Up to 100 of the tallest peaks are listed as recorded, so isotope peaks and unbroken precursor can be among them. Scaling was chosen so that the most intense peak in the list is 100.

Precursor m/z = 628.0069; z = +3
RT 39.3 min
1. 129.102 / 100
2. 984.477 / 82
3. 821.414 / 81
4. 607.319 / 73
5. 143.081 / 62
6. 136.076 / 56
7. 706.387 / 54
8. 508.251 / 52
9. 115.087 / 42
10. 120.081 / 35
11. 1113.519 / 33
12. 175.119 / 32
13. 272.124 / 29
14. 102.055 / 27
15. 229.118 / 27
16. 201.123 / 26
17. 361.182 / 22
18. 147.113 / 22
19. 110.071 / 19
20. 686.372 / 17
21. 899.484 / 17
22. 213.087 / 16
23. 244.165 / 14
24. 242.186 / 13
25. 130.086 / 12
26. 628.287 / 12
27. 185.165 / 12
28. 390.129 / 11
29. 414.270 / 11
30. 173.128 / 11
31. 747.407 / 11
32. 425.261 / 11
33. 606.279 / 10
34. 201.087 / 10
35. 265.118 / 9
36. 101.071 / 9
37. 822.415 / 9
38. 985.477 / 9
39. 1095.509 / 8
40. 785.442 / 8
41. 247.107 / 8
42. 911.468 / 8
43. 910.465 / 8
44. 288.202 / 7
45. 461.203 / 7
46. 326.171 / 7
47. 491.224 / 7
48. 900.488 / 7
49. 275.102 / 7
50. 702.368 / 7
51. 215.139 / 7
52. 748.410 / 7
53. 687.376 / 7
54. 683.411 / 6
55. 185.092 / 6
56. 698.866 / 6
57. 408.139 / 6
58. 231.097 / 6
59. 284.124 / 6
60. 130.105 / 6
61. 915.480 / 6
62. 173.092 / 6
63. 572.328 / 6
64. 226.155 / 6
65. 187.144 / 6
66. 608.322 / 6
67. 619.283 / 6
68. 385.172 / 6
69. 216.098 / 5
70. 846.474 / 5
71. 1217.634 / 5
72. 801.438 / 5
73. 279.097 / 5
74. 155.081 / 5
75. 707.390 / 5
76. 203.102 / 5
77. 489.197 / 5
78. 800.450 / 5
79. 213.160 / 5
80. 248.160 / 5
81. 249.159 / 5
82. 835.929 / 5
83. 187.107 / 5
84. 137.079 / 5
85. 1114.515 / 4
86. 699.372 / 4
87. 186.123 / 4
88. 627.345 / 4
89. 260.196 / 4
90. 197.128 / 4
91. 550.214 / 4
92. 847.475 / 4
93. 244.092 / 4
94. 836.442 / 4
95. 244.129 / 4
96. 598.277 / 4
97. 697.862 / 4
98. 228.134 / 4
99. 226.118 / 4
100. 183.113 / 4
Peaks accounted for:
  120.081 imm(F)
  175.119 y1
  102.055 imm(E)
  229.118 b2
  201.123 a2
  110.071 imm(H)
  686.372 y5
  899.484 y7
  425.261 y3
  785.442 y6
  288.202 y2
  900.488 y7 13C
  687.376 y5 13C
  572.328 y4
  697.862 y12-18^2
ID: VELKP(ox)GETLNVNFHLR - 0.45; or another sequence or form - 0.55
Precursor neutral mass: 1880.999 Da

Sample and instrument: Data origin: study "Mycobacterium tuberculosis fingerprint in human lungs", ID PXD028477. Species listed for the study: Homo sapiens and Mycobacterium tuberculosis H37Rv. Conditions of this sample: material: exhaled breath condensate; extract: total protein, trypsin digest. Protease: trypsin. Instrument for these spectra: Q Exactive HF-X.